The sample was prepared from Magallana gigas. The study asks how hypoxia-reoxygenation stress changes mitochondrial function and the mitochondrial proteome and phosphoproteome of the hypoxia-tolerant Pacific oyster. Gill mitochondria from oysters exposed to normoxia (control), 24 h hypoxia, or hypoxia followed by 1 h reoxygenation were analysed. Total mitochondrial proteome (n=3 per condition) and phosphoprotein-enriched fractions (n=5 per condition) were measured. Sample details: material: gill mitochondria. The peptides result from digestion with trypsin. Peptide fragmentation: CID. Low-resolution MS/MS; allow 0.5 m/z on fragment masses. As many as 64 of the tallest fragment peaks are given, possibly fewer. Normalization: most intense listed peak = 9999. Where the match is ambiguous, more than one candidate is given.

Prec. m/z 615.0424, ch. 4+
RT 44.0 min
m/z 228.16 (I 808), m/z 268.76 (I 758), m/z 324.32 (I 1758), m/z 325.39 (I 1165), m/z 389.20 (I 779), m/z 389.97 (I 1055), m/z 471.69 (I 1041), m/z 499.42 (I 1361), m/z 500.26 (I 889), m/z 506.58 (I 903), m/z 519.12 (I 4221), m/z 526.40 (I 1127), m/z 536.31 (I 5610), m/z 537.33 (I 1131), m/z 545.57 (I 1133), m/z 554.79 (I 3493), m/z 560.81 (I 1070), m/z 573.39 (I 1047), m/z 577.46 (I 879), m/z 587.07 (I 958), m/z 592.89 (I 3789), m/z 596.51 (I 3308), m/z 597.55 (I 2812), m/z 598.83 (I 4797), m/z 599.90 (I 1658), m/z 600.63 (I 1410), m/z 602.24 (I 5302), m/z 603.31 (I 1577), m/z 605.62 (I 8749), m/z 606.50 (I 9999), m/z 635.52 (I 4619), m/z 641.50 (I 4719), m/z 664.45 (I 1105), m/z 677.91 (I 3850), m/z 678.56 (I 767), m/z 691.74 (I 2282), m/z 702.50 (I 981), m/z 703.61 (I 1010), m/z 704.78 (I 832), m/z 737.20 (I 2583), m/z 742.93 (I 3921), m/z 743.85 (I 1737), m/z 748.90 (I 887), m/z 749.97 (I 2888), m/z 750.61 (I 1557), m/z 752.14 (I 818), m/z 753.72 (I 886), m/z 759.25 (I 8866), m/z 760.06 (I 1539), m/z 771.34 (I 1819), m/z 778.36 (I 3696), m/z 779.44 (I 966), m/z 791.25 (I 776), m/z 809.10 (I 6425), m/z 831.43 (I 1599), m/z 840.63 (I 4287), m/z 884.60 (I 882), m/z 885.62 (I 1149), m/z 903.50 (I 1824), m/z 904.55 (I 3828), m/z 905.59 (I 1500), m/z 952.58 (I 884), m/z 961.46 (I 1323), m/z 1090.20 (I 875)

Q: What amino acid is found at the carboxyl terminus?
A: K = lysine.

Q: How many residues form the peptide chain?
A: 21 residues.

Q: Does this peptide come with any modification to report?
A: Nope.

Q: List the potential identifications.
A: NVEIMHIHTEGPGTYNQPEYK (prob. 99%)

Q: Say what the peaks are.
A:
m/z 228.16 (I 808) ?, m/z 268.76 (I 758) y_4^2, m/z 324.32 (I 1758) ?, m/z 325.39 (I 1165) ?, m/z 389.20 (I 779) ?, m/z 389.97 (I 1055) y_6^2, m/z 471.69 (I 1041) ?, m/z 499.42 (I 1361) ?, m/z 500.26 (I 889) ?, m/z 506.58 (I 903) b_14^3, m/z 519.12 (I 4221) ?, m/z 526.40 (I 1127) ?, m/z 536.31 (I 5610) y_4, m/z 537.33 (I 1131) y_4 13C, m/z 545.57 (I 1133) ?, m/z 554.79 (I 3493) ?, m/z 560.81 (I 1070) b_15^3, m/z 573.39 (I 1047) ?, m/z 577.46 (I 879) ?, m/z 587.07 (I 958) ?, m/z 592.89 (I 3789) ?, m/z 596.51 (I 3308) ?, m/z 597.55 (I 2812) ?, m/z 598.83 (I 4797) y_10^2 or b_16^3, m/z 599.90 (I 1658) ?, m/z 600.63 (I 1410) ?, m/z 602.24 (I 5302) ?, m/z 603.31 (I 1577) ?, m/z 605.62 (I 8749) ?, m/z 606.50 (I 9999) ?, m/z 635.52 (I 4619) ?, m/z 641.50 (I 4719) b_17^3, m/z 664.45 (I 1105) y_5, m/z 677.91 (I 3850) ?, m/z 678.56 (I 767) ?, m/z 691.74 (I 2282) y_12^2, m/z 702.50 (I 981) ?, m/z 703.61 (I 1010) ?, m/z 704.78 (I 832) ?, m/z 737.20 (I 2583) ?, m/z 742.93 (I 3921) ?, m/z 743.85 (I 1737) ?, m/z 748.90 (I 887) y_19^3, m/z 749.97 (I 2888) b_14-H2O^2, m/z 750.61 (I 1557) ?, m/z 752.14 (I 818) ?, m/z 753.72 (I 886) ?, m/z 759.25 (I 8866) b_14^2, m/z 760.06 (I 1539) ?, m/z 771.34 (I 1819) b_20^3, m/z 778.36 (I 3696) y_6, m/z 779.44 (I 966) y_6 13C, m/z 791.25 (I 776) ?, m/z 809.10 (I 6425) ?, m/z 831.43 (I 1599) b_15-H2O^2, m/z 840.63 (I 4287) b_15^2, m/z 884.60 (I 882) ?, m/z 885.62 (I 1149) ?, m/z 903.50 (I 1824) ?, m/z 904.55 (I 3828) ?, m/z 905.59 (I 1500) ?, m/z 952.58 (I 884) b_17-H2O^2, m/z 961.46 (I 1323) b_17^2, m/z 1090.20 (I 875) ?

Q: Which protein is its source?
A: Acetyl-CoA hydrolase (A0A8W8KFX7), residues 84 to 104.

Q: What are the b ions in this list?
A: b14, b15, b17 and b20.